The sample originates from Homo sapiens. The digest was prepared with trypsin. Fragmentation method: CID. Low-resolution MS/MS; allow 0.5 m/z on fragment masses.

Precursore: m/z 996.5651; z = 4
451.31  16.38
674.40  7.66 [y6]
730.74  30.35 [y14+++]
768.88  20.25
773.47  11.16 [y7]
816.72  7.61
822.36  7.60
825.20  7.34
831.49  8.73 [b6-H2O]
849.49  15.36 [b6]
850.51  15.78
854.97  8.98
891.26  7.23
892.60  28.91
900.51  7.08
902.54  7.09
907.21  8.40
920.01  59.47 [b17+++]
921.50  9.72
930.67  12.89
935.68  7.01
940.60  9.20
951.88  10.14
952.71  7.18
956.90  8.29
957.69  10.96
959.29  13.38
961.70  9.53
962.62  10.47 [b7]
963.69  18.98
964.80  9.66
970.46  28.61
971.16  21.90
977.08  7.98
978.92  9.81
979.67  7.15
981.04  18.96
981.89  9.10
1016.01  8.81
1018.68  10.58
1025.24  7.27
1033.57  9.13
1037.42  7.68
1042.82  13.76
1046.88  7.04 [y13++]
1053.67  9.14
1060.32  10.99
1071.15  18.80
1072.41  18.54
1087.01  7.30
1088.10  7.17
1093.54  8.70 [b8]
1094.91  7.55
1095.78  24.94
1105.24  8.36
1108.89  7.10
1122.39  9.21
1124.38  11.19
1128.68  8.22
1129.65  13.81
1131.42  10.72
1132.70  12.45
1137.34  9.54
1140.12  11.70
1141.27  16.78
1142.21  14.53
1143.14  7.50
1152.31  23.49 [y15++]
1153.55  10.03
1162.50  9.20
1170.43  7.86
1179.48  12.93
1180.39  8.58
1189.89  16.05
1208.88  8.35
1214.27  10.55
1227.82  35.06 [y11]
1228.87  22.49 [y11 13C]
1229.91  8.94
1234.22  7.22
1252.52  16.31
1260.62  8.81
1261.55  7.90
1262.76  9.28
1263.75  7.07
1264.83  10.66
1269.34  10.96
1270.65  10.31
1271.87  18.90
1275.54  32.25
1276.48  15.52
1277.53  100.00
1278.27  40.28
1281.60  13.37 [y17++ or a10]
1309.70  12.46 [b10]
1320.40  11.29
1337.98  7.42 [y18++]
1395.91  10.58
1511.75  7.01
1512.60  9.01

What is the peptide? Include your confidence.
#1 [TMTpro]-LSESGAIMTDLEENPK[TMTpro]K[TMTpro]PIEDVLLSSVR (very high, 99%)

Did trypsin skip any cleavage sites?
Yes: after K16 (1 in all).

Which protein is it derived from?
Phosducin-like protein 3 (PDCL3, Q9H2J4), residues 198 to 225.